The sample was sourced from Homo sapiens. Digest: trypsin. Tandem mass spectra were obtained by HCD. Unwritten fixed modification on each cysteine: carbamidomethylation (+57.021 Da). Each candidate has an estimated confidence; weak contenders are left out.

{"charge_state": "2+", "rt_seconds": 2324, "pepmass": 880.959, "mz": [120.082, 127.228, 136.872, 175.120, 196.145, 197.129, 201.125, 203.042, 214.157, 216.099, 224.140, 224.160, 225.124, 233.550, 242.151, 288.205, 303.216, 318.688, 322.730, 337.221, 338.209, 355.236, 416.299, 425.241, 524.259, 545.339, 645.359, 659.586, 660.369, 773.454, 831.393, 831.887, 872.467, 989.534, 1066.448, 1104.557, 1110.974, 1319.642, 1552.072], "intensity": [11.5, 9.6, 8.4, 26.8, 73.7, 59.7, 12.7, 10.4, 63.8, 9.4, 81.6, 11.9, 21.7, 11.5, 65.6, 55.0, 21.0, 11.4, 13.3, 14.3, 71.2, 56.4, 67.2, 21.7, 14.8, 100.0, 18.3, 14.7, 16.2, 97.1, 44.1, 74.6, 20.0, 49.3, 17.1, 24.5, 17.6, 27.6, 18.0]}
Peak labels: 303.22 -> y2, 416.30 -> y3, 545.34 -> y4, 660.37 -> y5, 773.45 -> y6, 989.53 -> y8, 1104.56 -> y9, 1319.64 -> y11, 242.15 -> b2, 355.24 -> b3, 224.14 -> b2-H2O, 225.12 -> b2-NH3, 337.22 -> b3-H2O, 338.21 -> b3-NH3, 425.24 -> b4-NH3, 214.16 -> a2, 201.13 -> int(LS), 216.10 -> int(SQ)
Likeliest peptide: QLLSSQN[Deamidated]TDLDELRK
P(correct): 0.99
Modified residues: deamidation on N7
Explained intensity: 60%
Bond coverage: 10 of 14
Protein match: TBC1 domain family member 22B (TBC1D22B, Q9NU19)
Taxon: Homo sapiens
Order not fixed by the main ion series: Q1-L2, S5-Q6, T8-D9, R14-K15